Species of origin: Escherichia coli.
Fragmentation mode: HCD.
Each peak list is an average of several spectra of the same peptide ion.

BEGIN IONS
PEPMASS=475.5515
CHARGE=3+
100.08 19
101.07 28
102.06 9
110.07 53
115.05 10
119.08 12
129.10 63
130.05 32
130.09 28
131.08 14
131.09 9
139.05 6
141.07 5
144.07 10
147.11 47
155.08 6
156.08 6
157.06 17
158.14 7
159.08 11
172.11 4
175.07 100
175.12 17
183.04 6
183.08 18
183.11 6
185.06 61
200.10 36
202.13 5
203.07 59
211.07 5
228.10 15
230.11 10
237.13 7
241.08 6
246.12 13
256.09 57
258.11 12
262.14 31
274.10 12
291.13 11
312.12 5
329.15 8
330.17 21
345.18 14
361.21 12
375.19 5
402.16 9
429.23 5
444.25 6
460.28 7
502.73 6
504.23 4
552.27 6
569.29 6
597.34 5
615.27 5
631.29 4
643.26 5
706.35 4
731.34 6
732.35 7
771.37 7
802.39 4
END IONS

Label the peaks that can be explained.
147.11 (y1 +K), 262.14 (y2 +D), 361.21 (y3 +V), 460.28 (y4 +V), 597.34 (y5 +H), 203.07 (b2 +DS), 274.10 (b3 +A), 402.16 (b4 +Q), 129.10 (y1-H2O), 130.09 (y1-NH3), 185.06 (b2-H2O), 256.09 (b3-H2O), 175.07 (a2), 131.08 (SA-CO internal), 141.07 (SA-H2O internal), 159.08 (SA internal), 172.11 (AQ-CO internal), 200.10 (AQ internal), 237.13 (HV internal), 101.07 (imm. Q), 110.07 (imm. H)

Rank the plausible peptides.
1. DSAQE(diox)AGHHVVDK [99%]

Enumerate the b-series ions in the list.
b2, b3 and b4.

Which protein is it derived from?
Molybdenum cofactor biosynthesis protein B (moaB, P0AEZ9), residues 35 to 47.

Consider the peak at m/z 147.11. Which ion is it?
Peak m/z 147.11 -> y1: the last residue (K), charge 1+.

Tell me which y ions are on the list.
y1, y2, y3, y4 and y5.